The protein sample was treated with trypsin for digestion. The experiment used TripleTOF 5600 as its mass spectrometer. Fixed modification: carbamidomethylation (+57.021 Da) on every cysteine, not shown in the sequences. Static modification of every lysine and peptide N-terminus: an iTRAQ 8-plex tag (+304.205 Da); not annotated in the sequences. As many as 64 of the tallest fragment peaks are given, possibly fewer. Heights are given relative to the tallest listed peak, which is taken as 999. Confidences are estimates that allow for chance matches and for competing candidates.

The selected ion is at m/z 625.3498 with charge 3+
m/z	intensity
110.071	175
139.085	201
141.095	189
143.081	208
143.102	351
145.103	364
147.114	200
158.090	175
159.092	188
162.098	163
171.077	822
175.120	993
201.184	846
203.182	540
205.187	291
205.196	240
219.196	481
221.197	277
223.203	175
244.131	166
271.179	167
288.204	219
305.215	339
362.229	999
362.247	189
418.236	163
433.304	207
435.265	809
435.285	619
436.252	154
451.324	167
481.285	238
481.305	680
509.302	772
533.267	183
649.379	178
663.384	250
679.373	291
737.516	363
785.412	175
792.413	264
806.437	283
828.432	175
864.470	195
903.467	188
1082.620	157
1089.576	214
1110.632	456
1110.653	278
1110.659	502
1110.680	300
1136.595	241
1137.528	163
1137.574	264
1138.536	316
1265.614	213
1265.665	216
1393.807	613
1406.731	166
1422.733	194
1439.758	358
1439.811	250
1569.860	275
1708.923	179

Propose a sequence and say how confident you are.
KSEEEIDFLR
Confidence: 0.99
Competing matches: none close

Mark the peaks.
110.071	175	unassigned
139.085	201	unassigned
141.095	189	unassigned
143.081	208	unassigned
143.102	351	unassigned
145.103	364	unassigned
147.114	200	unassigned
158.090	175	y1-17
159.092	188	unassigned
162.098	163	unassigned
171.077	822	unassigned
175.120	993	y1
201.184	846	unassigned
203.182	540	unassigned
205.187	291	unassigned
205.196	240	unassigned
219.196	481	unassigned
221.197	277	unassigned
223.203	175	unassigned
244.131	166	unassigned
271.179	167	y2-17
288.204	219	y2
305.215	339	unassigned
362.229	999	unassigned
362.247	189	unassigned
418.236	163	y3-17
433.304	207	unassigned
435.265	809	y3
435.285	619	unassigned
436.252	154	unassigned
451.324	167	unassigned
481.285	238	unassigned
481.305	680	unassigned
509.302	772	unassigned
533.267	183	y4-17
649.379	178	unassigned
663.384	250	y5
679.373	291	unassigned
737.516	363	b1
785.412	175	b8-17^2
792.413	264	y6
806.437	283	unassigned
828.432	175	unassigned
864.470	195	unassigned
903.467	188	y7-18
1082.620	157	b4
1089.576	214	unassigned
1110.632	456	unassigned
1110.653	278	unassigned
1110.659	502	unassigned
1110.680	300	unassigned
1136.595	241	unassigned
1137.528	163	y9
1137.574	264	unassigned
1138.536	316	unassigned
1265.614	213	unassigned
1265.665	216	unassigned
1393.807	613	unassigned
1406.731	166	unassigned
1422.733	194	b7-17
1439.758	358	b7
1439.811	250	unassigned
1569.860	275	unassigned
1708.923	179	unassigned

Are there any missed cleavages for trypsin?
1 (after K1).

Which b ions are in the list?
b1, b4 and b7.

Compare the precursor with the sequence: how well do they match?
The calculated m/z equals 625.3542; accordingly, the error equals -7.0 ppm.